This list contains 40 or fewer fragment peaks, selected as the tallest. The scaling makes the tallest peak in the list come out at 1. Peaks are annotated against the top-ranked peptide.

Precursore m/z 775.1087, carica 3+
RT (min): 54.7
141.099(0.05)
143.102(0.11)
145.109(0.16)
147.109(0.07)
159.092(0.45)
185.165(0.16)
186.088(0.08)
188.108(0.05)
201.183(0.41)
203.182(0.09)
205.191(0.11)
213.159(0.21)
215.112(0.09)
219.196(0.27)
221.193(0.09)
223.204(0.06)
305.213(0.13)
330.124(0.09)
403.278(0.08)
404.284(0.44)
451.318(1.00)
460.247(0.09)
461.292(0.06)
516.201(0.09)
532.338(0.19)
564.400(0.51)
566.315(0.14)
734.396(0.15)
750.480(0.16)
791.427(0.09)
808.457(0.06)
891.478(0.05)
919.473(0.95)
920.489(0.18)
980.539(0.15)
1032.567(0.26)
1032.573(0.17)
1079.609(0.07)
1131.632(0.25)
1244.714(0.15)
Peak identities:
ion	m/z
y1	451.318
y2	564.400
y3	750.480
y5	980.539
y6	1079.609
b1	404.284
b2	532.338
b4	734.396
b5	791.427
b6	919.473
b7	1032.567
b8	1131.632
b9	1244.714
a6	891.478
int. IV-CO	185.165
int. GQ	186.088
int. IV	213.159
imm(W)	159.092
cleaved tag	305.213
Peptide call: [+304.2054]-VQSDGQIVLVDDWIK[+304.2054] (near certain)
Modified residues: an iTRAQ 8-plex tag on the N-terminus and an iTRAQ 8-plex tag on K15 | Calculated mass: 2322.3045 Da | Precursor error: -0.1 ppm | Share of listed intensity explained: 68% | Bond coverage: 12 of 14 | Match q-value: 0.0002 | From protein: ATP-dependent RNA helicase A (DHX9, Q08211) | Neutral mass: 2322.304 Da | Order taken from the database: S3-D4

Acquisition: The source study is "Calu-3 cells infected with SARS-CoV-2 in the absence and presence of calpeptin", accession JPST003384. The sample derives from Homo sapiens. Conditions of this sample: strain: Calu-3; material: cells. Digestion enzyme: trypsin. Mass spectrometer used: TripleTOF 5600.